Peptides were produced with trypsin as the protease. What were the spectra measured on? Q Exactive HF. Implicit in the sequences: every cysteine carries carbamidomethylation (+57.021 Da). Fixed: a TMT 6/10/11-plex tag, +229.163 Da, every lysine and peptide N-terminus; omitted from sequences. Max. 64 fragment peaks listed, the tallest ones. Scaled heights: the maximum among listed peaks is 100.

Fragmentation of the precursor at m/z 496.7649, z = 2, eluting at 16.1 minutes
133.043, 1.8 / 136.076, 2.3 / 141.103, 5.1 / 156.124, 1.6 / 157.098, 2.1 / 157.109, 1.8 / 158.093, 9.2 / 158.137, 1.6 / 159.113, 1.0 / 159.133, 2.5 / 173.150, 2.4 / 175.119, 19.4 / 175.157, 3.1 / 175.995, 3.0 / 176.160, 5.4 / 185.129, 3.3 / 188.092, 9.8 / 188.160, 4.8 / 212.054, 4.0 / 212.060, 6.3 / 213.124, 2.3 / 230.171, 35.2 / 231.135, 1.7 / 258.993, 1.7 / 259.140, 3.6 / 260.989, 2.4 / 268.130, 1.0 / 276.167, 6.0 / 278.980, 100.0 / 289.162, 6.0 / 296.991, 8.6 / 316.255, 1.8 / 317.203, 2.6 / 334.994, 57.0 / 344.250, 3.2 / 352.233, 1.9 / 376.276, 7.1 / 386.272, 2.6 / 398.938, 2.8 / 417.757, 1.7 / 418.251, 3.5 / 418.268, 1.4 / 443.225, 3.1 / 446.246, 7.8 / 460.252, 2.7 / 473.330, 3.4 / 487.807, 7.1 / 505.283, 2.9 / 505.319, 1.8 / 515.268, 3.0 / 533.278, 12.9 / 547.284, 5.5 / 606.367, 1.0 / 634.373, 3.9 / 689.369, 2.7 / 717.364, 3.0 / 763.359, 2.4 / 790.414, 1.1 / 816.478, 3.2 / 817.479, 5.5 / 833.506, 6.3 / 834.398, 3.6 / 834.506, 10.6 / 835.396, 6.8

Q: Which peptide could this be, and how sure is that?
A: {"SESPSTR": "95%"}

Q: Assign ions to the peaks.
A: 157.109 = y1-H2O; 158.093 = y1-NH3; 175.119 = y1; 230.171 = cleaved tag; 259.140 = y2-NH3; 276.167 = y2; 317.203 = b1; 418.251 = a2; 443.225 = y4-NH3; 446.246 = b2; 460.252 = y4; 505.283 = a3; 515.268 = b3-H2O; 533.278 = b3; 547.284 = y5; 689.369 = a5; 717.364 = b5